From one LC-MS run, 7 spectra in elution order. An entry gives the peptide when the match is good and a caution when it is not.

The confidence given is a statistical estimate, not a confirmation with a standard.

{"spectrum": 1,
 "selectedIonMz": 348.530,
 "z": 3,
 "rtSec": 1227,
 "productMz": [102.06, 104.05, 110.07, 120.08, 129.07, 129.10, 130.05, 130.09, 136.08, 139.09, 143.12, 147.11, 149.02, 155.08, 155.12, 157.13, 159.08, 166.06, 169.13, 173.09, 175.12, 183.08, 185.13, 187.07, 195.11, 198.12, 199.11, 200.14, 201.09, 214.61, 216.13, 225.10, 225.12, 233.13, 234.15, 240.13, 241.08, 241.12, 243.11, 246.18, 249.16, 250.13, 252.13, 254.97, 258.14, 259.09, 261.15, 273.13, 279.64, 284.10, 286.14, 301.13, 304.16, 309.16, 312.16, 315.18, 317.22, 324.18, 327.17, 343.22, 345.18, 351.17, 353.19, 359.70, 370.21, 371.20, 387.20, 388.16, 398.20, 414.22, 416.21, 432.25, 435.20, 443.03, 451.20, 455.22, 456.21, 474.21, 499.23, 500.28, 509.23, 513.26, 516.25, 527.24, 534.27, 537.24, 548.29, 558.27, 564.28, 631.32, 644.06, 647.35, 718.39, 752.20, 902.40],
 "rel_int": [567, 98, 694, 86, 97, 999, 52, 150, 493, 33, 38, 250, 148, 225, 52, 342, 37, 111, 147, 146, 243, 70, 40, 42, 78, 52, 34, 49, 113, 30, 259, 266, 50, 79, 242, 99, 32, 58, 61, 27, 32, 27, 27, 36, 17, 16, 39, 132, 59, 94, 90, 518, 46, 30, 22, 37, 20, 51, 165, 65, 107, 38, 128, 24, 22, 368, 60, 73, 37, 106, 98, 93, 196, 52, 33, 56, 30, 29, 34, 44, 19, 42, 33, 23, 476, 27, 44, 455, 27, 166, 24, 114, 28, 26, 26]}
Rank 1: AKTDPVDAVK
Reliability: probable, 90%
Identified fragments: y_1 = 147.11, y_2 = 246.18, y_3 = 317.22, y_4 = 432.25, b_2 = 200.14, b_4 = 416.21, b_5 = 513.26, y_1-H2O = 129.10, y_1-NH3 = 130.09, y_8-NH3^2 = 414.22, b_4-H2O = 398.20

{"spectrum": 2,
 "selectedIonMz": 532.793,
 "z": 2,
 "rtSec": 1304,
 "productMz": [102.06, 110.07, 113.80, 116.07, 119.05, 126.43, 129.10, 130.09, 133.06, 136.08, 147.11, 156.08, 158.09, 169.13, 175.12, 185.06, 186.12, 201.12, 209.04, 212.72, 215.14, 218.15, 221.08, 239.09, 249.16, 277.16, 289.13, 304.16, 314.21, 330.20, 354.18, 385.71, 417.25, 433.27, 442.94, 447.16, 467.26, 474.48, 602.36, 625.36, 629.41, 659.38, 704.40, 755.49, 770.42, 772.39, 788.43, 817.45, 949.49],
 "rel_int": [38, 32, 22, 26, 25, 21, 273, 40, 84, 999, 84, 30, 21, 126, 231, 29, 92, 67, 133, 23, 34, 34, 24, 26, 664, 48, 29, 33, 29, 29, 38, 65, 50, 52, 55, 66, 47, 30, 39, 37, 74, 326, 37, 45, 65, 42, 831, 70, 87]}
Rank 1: YIEGGKIER
Reliability: confident, 99%
Identified fragments: y_1 = 175.12, y_2 = 304.16, y_3 = 417.25, y_5 = 602.36, y_6 = 659.38, y_6^2 = 330.20, y_7 = 788.43, b_2 = 277.16, y_1-NH3 = 158.09, y_7-H2O = 770.42, y_7-H2O^2 = 385.71, a_2 = 249.16, internal GK = 186.12, imm(E) = 102.06, imm(Y) = 136.08

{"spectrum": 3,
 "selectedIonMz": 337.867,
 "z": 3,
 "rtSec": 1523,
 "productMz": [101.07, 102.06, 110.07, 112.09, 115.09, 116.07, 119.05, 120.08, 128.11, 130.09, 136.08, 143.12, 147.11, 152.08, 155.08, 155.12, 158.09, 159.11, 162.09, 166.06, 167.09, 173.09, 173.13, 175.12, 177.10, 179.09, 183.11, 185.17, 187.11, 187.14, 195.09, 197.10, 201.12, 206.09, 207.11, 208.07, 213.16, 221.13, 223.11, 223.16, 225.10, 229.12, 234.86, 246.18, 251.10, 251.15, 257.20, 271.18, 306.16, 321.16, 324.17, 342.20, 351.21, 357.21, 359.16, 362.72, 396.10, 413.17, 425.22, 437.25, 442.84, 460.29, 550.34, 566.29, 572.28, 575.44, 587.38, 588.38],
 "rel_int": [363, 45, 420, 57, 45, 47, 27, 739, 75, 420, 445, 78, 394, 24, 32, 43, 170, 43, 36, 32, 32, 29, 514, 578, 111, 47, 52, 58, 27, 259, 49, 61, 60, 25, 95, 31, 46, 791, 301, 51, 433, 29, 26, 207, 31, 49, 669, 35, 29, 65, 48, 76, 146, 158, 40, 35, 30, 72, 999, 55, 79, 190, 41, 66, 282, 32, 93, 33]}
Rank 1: TVSHLVEVK
Reliability: likely, 75%
Lower-ranked matches: TVSHIVEVK, unlikely, 25%
The sequence fits with Ile and with Leu.
Identified fragments, assuming the first: y_1 = 147.11, y_2 = 246.18, y_5 = 587.38, y_6^2 = 362.72, b_2 = 201.12, b_4 = 425.22, y_1-NH3 = 130.09, y_3-H2O = 357.21, b_2-H2O = 183.11, a_2 = 173.13, internal VSH-H2O = 306.16, internal VSH = 324.17, internal LVE = 342.20, internal VSHL = 437.25, imm(E) = 102.06, imm(H) = 110.07

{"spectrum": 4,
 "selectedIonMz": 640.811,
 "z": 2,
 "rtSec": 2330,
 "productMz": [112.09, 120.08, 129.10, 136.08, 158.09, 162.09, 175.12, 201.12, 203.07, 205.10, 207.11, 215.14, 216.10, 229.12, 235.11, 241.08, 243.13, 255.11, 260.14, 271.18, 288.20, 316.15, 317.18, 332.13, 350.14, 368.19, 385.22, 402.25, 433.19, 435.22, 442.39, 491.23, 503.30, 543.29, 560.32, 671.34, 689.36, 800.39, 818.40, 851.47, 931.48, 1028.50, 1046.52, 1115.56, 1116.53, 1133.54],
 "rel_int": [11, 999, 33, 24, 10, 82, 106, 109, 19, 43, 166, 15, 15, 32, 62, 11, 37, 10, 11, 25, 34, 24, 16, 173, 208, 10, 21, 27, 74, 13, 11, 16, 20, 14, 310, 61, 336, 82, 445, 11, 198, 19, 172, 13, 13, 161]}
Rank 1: FSDLEEGTNIR
Reliability: confident, 99%
Identified fragments: y_1 = 175.12, y_2 = 288.20, y_3 = 402.25, y_4 = 503.30, y_5 = 560.32, y_6 = 689.36, y_7 = 818.40, y_8 = 931.48, y_9 = 1046.52, y_10 = 1133.54, b_2 = 235.11, b_3 = 350.14, y_1-NH3 = 158.09, y_2-NH3 = 271.18, y_3-NH3 = 385.22, y_5-NH3 = 543.29, y_6-H2O = 671.34, y_7-H2O = 800.39, y_9-H2O = 1028.50, y_10-NH3 = 1116.53, b_3-H2O = 332.13, a_2 = 207.11, internal DL-CO = 201.12, internal SD = 203.07, internal LE-CO = 215.14, internal TN = 216.10, internal DL = 229.12, internal LE = 243.13, internal SDL = 316.15, imm(R-NH3) = 112.09, imm(F) = 120.08

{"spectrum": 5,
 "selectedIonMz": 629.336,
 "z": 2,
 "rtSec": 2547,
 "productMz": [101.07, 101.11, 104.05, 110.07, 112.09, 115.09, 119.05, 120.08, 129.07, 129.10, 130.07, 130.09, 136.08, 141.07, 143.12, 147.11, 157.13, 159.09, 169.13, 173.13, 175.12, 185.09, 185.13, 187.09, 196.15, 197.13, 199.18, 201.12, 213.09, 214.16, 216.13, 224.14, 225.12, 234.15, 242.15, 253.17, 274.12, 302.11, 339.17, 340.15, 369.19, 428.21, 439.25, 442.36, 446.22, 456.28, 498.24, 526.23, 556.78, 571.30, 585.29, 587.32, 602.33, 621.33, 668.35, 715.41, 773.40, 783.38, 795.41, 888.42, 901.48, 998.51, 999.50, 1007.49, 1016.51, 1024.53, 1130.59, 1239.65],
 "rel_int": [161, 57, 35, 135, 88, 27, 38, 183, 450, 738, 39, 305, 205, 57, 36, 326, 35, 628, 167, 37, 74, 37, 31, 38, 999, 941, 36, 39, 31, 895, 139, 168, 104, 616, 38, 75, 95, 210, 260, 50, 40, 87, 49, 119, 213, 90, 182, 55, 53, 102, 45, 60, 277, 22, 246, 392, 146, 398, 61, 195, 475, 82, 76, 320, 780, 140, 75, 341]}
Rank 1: QIDWLRPDSK
Reliability: confident, 99%
Identified fragments: y_1 = 147.11, y_2 = 234.15, y_4 = 446.22, y_5 = 602.33, y_6 = 715.41, y_7 = 901.48, y_8 = 1016.51, b_2 = 242.15, b_8 = 1024.53, y_1-H2O = 129.10, y_1-NH3 = 130.09, y_2-H2O = 216.13, y_4-H2O = 428.21, y_5-NH3 = 585.29, y_8-H2O = 998.51, y_8-NH3 = 999.50, b_2-H2O = 224.14, b_2-NH3 = 225.12, b_3-H2O = 339.17, b_3-NH3 = 340.15, b_4-NH3 = 526.23, b_6-NH3 = 795.41, b_8-NH3 = 1007.49, a_1 = 101.07, a_2 = 214.16, internal PD-CO = 185.09, internal PD = 213.09, internal DW-CO = 274.12, internal DW = 302.11, internal RPD = 369.19, internal WLR = 456.28, internal DWLR = 571.30, imm(K) = 101.11, imm(R-NH3) = 112.09, imm(W) = 159.09

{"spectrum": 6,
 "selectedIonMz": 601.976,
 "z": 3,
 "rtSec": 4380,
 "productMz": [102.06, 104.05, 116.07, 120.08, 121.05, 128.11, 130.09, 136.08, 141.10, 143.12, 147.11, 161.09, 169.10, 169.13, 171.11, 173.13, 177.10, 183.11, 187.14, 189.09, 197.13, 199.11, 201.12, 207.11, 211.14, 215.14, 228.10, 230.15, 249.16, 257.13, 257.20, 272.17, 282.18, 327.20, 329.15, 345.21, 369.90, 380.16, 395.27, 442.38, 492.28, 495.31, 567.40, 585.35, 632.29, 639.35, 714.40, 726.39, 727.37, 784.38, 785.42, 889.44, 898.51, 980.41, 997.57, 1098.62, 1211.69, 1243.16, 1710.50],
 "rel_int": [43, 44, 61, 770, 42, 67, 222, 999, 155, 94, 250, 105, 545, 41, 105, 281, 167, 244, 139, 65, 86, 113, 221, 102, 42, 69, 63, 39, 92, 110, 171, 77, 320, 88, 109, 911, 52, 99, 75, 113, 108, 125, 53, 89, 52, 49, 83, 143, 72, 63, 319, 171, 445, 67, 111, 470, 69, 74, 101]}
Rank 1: TSGTIGDIGIYSFFPTK
Reliability: probable, 90%
Identified fragments: y_1 = 147.11, y_3 = 345.21, y_4 = 492.28, y_5 = 639.35, y_6 = 726.39, y_7 = 889.44, b_2 = 189.09, b_7 = 632.29, y_1-NH3 = 130.09, y_2-H2O = 230.15, y_2-NH3^2 = 116.07, y_3-H2O = 327.20, b_3-H2O = 228.10, b_4-H2O = 329.15, b_9-H2O = 784.38, a_2 = 161.09, internal IG-CO = 143.12, internal IG = 171.11, internal TI-CO = 187.14, internal TI-H2O = 197.13, internal PT = 199.11, internal TI = 215.14, imm(F) = 120.08, imm(Y) = 136.08
Likely interfering peptide: VTLPALITVLAEANKPR/3 at m/z 602.70, with b_2 = 201.12, y_2 = 272.17, y_5 = 585.35, y_8 = 898.51, y_9 = 997.57, y_10 = 1098.62

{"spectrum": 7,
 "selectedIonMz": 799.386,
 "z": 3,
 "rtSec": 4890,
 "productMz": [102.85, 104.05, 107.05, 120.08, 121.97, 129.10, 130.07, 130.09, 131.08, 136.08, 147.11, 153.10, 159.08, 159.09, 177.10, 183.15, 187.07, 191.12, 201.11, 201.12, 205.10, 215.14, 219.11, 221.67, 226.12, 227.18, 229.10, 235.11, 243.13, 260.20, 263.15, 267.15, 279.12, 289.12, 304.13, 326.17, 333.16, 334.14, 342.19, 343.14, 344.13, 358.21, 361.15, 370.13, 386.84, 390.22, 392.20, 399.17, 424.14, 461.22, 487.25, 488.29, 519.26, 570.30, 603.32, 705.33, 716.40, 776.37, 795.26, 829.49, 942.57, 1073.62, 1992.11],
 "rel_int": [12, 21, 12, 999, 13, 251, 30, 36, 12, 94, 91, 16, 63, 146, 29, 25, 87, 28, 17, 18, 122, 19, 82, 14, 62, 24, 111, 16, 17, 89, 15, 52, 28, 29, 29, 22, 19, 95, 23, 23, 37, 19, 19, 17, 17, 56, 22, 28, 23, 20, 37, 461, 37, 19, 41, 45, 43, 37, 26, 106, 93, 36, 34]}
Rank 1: DAFFALDKPLDSWNAWEGWK
Reliability: probable, 90%
Identified fragments: y_1 = 147.11, y_3 = 390.22, y_4 = 519.26, y_5 = 705.33, y_6 = 776.37, b_2 = 187.07, b_3 = 334.14, y_1-H2O = 129.10, y_1-NH3 = 130.09, a_2 = 159.08, internal AF-CO = 191.12, internal AF = 219.11, internal PLD = 326.17, imm(F) = 120.08, imm(W) = 159.09
Likely interfering peptide: FGSSFMLIIDPMLK/2 at m/z 799.92, with b_2 = 205.10, y_2 = 260.20, y_4 = 488.29, y_5 = 603.32, y_6 = 716.40, y_7 = 829.49, y_8 = 942.57

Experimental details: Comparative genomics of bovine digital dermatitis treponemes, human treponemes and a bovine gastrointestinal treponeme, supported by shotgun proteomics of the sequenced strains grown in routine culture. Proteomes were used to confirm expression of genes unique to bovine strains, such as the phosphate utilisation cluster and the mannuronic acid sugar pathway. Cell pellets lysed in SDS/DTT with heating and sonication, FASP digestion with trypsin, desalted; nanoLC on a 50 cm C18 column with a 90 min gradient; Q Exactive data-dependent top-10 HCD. Recorded for this sample: material: cell pellet. Proteins were subjected to digestion with trypsin. Instrument = Q Exactive.